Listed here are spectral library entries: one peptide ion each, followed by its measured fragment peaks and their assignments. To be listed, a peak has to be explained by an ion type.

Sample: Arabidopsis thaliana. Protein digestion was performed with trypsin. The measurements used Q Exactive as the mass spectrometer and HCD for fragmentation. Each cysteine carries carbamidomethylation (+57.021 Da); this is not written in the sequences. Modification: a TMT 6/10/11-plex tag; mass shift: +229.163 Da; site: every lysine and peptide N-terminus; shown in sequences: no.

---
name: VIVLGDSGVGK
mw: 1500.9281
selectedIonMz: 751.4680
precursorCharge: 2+
peakList:
  230.169: 100  # intact tag
  301.242: 14  # a1
  329.236: 27  # b1
  376.273: 31  # y1
  433.295: 12  # y2
  442.321: 23  # b2
  541.387: 22  # b3
  654.473: 7  # b4
  676.416: 18  # y5
  826.519: 9  # b6
  848.461: 16  # y7
  961.545: 13  # y8
  1060.611: 9  # y9
  1173.699: 9  # y10
Confidence in the match: 99%

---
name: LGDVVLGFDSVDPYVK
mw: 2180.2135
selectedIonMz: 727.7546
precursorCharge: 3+
peakList:
  120.082: 100  # immonium F
  136.077: 67  # immonium Y
  177.104: 13  # int GF-CO
  205.099: 10  # int GF
  230.172: 32  # intact tag
  233.131: 9  # int PY-CO
  261.128: 11  # int PY
  368.237: 9  # y4(2+)
  376.280: 62  # y1
  475.347: 35  # y2
  515.311: 35  # b3
  614.380: 33  # b4
  638.415: 20  # y3
  713.448: 63  # b5
  735.466: 51  # y4
  826.533: 22  # b6
  827.549: 15  # b6 isotope
  850.498: 13  # y5
  883.560: 18  # b7
Confidence in the match: 99%